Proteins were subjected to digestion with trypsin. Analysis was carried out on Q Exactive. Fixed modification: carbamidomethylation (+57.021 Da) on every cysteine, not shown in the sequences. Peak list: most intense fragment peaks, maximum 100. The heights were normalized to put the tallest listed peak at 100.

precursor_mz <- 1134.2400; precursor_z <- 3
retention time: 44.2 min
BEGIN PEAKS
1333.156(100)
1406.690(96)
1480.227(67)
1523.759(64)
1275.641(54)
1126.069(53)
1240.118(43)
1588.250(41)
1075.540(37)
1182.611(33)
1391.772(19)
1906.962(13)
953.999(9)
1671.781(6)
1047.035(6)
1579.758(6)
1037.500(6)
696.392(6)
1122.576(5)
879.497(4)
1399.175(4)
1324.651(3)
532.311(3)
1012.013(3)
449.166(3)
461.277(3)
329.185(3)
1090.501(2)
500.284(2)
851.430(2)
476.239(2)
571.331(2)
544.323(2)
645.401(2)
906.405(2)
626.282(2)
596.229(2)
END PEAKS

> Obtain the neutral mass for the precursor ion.
Neutral mass = 3 × (m/z − 1.00728) = 3399.698 Da.

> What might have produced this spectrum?
LLGASFFDADLTGADLSEADLRGADFSLANVTK
Match probability: 99%

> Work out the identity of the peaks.
y26(2+) 1333.156
y27(2+) 1406.690
y28(2+) 1480.227
y29(2+) 1523.759
y25(2+) 1275.641
y22(2+) 1126.069
y24(2+) 1240.118
y21(2+) 1075.540
y23(2+) 1182.611
y13 1391.772
y18(2+) 953.999
y20(2+) 1047.035
b10 1037.500
y13(2+) 696.392
y11 1122.576
y8 879.497
y26-17(2+) 1324.651
y5 532.311
int(FDAD) 449.166
y4 461.277
int(LGAS) 329.185
b8 851.430
b6-18 571.331
y6 645.401

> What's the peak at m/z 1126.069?
m/z 1126.069, ion y22(2+), the last 22 residues (TGADLSEADLRGADFSLANVTK), charge 2+.

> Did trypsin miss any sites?
Cleavage did not occur after R22; the total is 1.

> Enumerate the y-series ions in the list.
y4, y5, y6, y8, y11, y13, y18, y20, y21, y22, y23, y24, y25, y26, y27, y28 and y29.

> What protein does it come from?
Thylakoid lumenal 15 kDa protein 1, chloroplastic (At2g44920, O22160), residues 128 to 160; number of other genes with the same peptide: 1.